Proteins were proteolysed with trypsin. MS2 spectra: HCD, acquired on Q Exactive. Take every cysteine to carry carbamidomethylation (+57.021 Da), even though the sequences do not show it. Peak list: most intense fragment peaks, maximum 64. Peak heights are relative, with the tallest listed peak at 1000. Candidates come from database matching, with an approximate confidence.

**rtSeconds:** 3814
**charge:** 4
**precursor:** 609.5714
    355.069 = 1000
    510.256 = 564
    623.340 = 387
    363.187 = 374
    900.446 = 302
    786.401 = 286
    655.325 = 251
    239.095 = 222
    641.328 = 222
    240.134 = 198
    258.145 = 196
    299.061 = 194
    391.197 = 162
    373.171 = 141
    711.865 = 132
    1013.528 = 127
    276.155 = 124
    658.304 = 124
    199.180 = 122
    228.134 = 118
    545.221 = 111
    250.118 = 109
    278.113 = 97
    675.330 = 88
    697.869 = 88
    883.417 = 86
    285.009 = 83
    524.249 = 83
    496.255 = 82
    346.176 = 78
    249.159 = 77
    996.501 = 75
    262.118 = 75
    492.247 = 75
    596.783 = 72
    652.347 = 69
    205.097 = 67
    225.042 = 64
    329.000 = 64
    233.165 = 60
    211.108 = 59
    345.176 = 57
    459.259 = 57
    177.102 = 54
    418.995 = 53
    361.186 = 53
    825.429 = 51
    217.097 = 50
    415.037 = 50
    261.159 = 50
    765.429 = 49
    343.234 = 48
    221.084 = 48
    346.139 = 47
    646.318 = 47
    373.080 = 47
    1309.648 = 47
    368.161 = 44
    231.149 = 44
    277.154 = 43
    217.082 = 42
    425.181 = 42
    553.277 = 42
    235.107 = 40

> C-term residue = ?
That is lysine (K).

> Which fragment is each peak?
[(276.155, "y2"), (363.187, "y3"), (510.256, "y4"), (623.340, "y5"), (900.446, "y7"), (1013.528, "y8"), (258.145, "b2"), (373.171, "b3"), (545.221, "b5"), (658.304, "b6"), (786.401, "b7"), (1309.648, "b12"), (655.325, "b12^2"), (711.865, "b13^2"), (825.429, "b15^2"), (492.247, "y4-H2O"), (883.417, "y7-NH3"), (996.501, "y8-NH3"), (240.134, "b2-H2O"), (596.783, "b11-H2O^2"), (646.318, "b12-H2O^2"), (345.176, "a3"), (177.102, "internal GF-CO"), (205.097, "internal GF"), (217.082, "internal SE"), (217.097, "internal FS-H2O"), (228.134, "internal LN"), (233.165, "internal LF-CO"), (235.107, "internal FS"), (249.159, "internal YL-CO"), (250.118, "internal NY-CO"), (261.159, "internal LF"), (262.118, "internal GFG"), (277.154, "internal YL"), (278.113, "internal NY"), (361.186, "internal GFGV"), (368.161, "internal YGF"), (391.197, "internal LNY"), (425.181, "internal YGFG"), (496.255, "internal KYGF")]

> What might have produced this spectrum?
KEN(+0.98)GDLKYGFGVILNYLFSEK
Match confidence: almost certain

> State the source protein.
UTP--glucose-1-phosphate uridylyltransferase (ROSINTL182_08623, C7GFB8), residues 296 to 316 (not unique: other genes encoding it, 1).

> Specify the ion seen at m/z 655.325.
The signal at m/z 655.325 corresponds to b12^2, namely the first 12 residues (KENGDLKYGFGV), charge 2+.

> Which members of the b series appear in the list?
b2, b3, b5, b6, b7, b12, b13 and b15.